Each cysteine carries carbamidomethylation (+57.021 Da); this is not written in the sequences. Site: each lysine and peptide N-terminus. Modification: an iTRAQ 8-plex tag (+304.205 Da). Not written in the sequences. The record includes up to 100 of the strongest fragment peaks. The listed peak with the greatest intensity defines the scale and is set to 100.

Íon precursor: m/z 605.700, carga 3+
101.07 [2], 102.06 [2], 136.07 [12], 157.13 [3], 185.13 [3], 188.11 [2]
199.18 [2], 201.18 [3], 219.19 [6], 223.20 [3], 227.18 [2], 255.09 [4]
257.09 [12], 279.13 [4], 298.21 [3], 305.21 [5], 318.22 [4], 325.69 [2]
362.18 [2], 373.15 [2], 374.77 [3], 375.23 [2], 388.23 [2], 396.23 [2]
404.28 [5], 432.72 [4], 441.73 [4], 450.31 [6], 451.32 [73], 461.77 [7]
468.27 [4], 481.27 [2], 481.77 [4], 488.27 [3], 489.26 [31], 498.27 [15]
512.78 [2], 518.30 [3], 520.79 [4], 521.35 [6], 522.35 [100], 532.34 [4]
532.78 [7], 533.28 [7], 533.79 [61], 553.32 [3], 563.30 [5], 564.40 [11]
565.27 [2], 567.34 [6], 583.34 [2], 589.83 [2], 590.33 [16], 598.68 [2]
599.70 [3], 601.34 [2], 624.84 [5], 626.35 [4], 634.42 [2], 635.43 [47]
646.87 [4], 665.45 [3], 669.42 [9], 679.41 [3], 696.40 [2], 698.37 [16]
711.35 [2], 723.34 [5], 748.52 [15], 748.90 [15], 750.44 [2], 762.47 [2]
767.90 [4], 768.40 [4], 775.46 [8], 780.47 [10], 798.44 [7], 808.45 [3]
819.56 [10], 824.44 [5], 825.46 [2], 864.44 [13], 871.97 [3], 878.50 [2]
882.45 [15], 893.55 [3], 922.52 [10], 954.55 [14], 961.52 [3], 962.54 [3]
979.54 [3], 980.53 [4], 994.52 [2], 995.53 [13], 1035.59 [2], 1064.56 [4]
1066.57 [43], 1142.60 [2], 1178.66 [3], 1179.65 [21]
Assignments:
451.32	y1 +K
564.40	y2 +L
665.45	y3 +T
780.47	y4 +D
893.55	y5 +I
775.46	b5
922.52	b6 +F
762.47	y4-H2O
599.70	precursor-H2O 3+
101.07	Imm-Q
305.21	tag ion
Plausible peptides:
1. LAGTQFIDTLK [strong]
Chemical formula: C69[13C]14H139N19[15N]2O23
Theoretical neutral mass: 1814.0763 Da
Backbone bonds with an ion: 6 of 10
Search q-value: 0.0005
Residues the ladder does not order: L1-Q5

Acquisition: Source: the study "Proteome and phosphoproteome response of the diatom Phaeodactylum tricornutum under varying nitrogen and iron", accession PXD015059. The sample comes from Phaeodactylum tricornutum. Recorded for this sample: material: cells. Proteins were proteolysed with trypsin. Recorded on LTQ Orbitrap Velos.